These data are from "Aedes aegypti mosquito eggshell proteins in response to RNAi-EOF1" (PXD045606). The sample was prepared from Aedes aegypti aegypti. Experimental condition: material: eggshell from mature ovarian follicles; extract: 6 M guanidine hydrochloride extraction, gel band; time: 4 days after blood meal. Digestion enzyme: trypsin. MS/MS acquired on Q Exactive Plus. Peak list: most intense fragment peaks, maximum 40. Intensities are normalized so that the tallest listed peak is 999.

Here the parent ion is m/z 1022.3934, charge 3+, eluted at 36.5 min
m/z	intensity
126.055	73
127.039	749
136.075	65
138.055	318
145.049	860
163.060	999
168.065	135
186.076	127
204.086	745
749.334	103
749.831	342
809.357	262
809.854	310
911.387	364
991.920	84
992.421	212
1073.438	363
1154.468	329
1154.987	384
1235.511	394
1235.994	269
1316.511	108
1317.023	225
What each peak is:
1316.511  y11
Suggested sequence: DEDEEEEDVEEGDKTEDHEDKEGDDK (60%)